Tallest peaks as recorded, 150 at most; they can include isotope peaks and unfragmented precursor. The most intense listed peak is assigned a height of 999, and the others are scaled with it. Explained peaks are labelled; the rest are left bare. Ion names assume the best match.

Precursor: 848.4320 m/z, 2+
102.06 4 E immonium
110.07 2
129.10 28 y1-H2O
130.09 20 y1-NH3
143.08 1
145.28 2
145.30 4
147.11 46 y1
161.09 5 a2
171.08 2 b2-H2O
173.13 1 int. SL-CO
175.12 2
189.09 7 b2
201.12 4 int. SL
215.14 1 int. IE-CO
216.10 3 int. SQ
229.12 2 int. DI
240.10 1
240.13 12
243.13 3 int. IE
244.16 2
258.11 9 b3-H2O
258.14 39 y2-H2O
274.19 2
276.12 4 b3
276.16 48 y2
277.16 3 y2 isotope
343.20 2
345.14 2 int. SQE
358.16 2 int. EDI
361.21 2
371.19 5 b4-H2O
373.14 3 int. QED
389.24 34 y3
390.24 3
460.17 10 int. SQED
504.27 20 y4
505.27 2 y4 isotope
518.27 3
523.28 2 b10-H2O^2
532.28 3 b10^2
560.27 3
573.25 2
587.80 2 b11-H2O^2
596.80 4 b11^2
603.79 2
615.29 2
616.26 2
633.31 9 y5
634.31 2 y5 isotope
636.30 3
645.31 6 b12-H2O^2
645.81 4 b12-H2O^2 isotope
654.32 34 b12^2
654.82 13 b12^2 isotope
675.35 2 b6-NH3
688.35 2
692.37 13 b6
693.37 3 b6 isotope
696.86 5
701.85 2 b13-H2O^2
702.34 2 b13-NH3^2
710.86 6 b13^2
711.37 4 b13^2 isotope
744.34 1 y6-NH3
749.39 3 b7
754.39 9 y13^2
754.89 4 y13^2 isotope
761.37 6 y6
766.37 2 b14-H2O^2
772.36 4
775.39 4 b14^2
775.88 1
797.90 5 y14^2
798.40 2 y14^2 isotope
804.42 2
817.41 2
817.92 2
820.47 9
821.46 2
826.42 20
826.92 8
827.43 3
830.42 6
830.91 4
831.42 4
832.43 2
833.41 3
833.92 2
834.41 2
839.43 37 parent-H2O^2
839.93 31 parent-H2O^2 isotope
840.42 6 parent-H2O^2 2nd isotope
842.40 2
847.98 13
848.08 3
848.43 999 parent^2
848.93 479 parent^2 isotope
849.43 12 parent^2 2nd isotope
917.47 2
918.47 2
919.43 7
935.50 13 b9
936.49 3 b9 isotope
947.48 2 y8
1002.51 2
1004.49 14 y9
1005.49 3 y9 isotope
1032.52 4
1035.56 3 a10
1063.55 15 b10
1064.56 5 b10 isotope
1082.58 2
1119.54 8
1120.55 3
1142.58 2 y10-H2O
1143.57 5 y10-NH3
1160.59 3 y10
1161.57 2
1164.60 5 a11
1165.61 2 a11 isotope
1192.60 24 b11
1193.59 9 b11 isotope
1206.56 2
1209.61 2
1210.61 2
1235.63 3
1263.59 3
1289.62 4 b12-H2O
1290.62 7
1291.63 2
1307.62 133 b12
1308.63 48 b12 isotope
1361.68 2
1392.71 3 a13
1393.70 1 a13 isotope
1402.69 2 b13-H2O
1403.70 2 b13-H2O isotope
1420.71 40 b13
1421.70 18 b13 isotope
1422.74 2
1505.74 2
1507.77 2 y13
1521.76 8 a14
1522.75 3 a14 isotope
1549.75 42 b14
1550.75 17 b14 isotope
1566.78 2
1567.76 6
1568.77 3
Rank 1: TSSLFRGVSQEDIEK
Confidence in the match: 0.99
Mods: none | Monoisotopic mass: 1694.8475 Da | Precursor error: +1.1 ppm | Share of listed intensity explained: 92% | Backbone bonds with an ion: 12 of 14 | From protein: ROK family protein (Amuc_0590, B2UPF0) | Location: 228-242 | Taxon: Akkermansia muciniphila | Observed mass: 1694.849 Da

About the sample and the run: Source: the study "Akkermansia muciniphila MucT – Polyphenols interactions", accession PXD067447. The sample derives from Akkermansia muciniphila ATCC BAA-835. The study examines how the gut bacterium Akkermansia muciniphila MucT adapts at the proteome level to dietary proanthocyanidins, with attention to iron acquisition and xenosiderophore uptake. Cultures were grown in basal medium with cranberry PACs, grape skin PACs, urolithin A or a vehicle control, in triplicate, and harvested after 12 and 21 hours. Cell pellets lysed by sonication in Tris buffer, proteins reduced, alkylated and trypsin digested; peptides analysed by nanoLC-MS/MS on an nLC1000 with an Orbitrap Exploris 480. The protease here was trypsin. The peptide ions were fragmented by HCD; the mass spectrometer was Orbitrap Exploris 480.